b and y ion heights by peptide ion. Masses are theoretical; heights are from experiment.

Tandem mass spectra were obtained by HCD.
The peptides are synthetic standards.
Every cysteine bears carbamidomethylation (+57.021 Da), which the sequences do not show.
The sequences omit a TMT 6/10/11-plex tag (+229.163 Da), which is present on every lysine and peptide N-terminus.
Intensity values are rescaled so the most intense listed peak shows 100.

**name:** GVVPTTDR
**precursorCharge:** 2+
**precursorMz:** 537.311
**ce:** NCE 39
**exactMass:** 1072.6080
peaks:
mz[175.119] = 100.00 y1
mz[287.192] = 15.00 b1
mz[290.146] = 4.00 y2
mz[386.260] = 46.00 b2
mz[391.194] = 2.00 y3
mz[485.328] = 64.99 b3
mz[492.241] = 1.00 y4
mz[582.381] = 1.00 b4
mz[589.294] = 13.00 y5
mz[683.429] = 5.00 b5
mz[688.362] = 5.00 y6
mz[784.477] = 2.00 b6
mz[787.431] = 2.00 y7
mz[899.504] = 10.00 b7

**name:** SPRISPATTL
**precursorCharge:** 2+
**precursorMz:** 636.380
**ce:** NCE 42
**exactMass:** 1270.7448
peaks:
mz[132.102] = 37.50 y1
mz[233.150] = 100.00 y2
mz[317.202] = 95.31 b1
mz[334.197] = 10.94 y3
mz[385.740] = 45.31 b5 2+
mz[405.234] = 3.12 y4
mz[434.266] = 17.19 b6 2+
mz[469.785] = 54.69 b7 2+
mz[502.287] = 31.25 y5
mz[520.309] = 64.06 b8 2+
mz[570.356] = 21.88 b3
mz[570.832] = 42.19 b9 2+
mz[589.319] = 6.25 y6
mz[683.440] = 4.69 b4
mz[770.472] = 12.50 b5
mz[858.504] = 3.12 y8
mz[867.525] = 4.69 b6
mz[938.562] = 28.12 b7
mz[955.557] = 39.06 y9
mz[1039.610] = 12.50 b8

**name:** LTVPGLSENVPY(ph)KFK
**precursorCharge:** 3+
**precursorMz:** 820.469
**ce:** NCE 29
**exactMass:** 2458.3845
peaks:
mz[343.254] = 11.00 b1
mz[376.276] = 10.00 y1
mz[440.805] = 2.00 y3 2+
mz[444.302] = 10.00 b2
mz[523.344] = 4.00 y2
mz[543.370] = 42.99 b3
mz[610.846] = 100.00 y5 2+
mz[660.380] = 18.99 y6 2+
mz[697.445] = 3.00 b5
mz[717.402] = 13.00 y7 2+
mz[781.923] = 3.00 y8 2+
mz[810.529] = 9.00 b6
mz[825.439] = 7.00 y9 2+
mz[897.561] = 2.00 b7
mz[959.018] = 35.01 y12 2+
mz[969.031] = 2.00 b13 2+
mz[1008.552] = 2.00 y13 2+
mz[1026.603] = 5.00 b8
mz[1042.565] = 3.00 b14 2+
mz[1059.076] = 6.00 y14 2+
mz[1140.646] = 8.00 b9
mz[1220.684] = 13.00 y5

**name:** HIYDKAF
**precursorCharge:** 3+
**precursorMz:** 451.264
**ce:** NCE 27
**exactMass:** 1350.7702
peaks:
mz[166.086] = 20.69 y1
mz[184.118] = 10.34 b1 2+
mz[237.123] = 27.59 y2
mz[240.660] = 12.07 b2 2+
mz[322.192] = 17.23 b3 2+
mz[367.229] = 100.00 b1
mz[379.705] = 51.73 b4 2+
mz[436.739] = 5.17 y5 2+
mz[480.313] = 58.63 b2
mz[558.334] = 62.08 b5 2+
mz[593.853] = 34.47 b6 2+
mz[594.381] = 39.65 y3
mz[709.408] = 55.18 y4
mz[758.403] = 5.17 b4
mz[872.472] = 15.52 y5

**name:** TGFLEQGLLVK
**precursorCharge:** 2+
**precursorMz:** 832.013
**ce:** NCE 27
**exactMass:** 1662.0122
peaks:
mz[331.218] = 28.00 b1
mz[376.276] = 100.00 y1
mz[388.239] = 10.00 b2
mz[475.344] = 41.99 y2
mz[535.308] = 32.01 b3
mz[588.428] = 36.01 y3
mz[648.392] = 30.00 b4
mz[701.512] = 9.00 y4
mz[758.534] = 37.01 y5
mz[777.434] = 54.00 b5
mz[886.592] = 37.99 y6
mz[905.493] = 32.01 b6
mz[962.514] = 17.00 b7
mz[1015.635] = 27.00 y7
mz[1075.599] = 28.00 b8
mz[1128.719] = 20.00 y8
mz[1188.683] = 26.00 b9
mz[1275.787] = 6.00 y9
mz[1287.751] = 42.99 b10
mz[1332.809] = 18.01 y10